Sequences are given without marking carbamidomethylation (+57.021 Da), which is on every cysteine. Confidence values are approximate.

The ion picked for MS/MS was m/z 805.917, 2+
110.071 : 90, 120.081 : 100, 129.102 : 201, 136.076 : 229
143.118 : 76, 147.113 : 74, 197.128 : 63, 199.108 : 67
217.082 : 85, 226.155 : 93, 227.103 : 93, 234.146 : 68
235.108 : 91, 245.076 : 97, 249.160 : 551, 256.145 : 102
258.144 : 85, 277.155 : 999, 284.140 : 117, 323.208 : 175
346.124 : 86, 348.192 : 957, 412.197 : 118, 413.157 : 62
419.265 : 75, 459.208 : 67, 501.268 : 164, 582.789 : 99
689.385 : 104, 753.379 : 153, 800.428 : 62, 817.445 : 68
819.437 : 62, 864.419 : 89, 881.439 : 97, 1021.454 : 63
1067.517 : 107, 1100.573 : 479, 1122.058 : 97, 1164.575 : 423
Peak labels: 147.113 -> y1, 234.146 -> y2, 753.379 -> y7, 881.439 -> y8, 1067.517 -> y9, 1164.575 -> y10, 582.789 -> y10++, 277.155 -> b2, 348.192 -> b3, 129.102 -> y1-H2O, 689.385 -> y7-CH4SO, 817.445 -> y8-CH4SO, 864.419 -> y8-NH3, 1100.573 -> y10-CH4SO, 249.160 -> a2, 197.128 -> internal VP, 235.108 -> internal YA, 256.145 -> internal PW-CO, 284.140 -> internal PW, 412.197 -> internal PWQ, 136.076 -> immonium Y
Proposed peptides:
1. IYAVPWQGTM(ox)TLSK	secure, 99%
Monoisotopic mass: 1609.8174 Da
Matched intensity: 75%
Cleavages seen: 8 of 13
Source protein: Cystatin-C (CST3, P01034)
Precursor neutral mass: 1609.819 Da
Order not fixed by the main ion series: I1-Y2, G8-L12

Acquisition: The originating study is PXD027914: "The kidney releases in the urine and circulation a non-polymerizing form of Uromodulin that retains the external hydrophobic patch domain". The sample was prepared from Homo sapiens. Digestion of the proteins employed trypsin. Peptide fragmentation: HCD.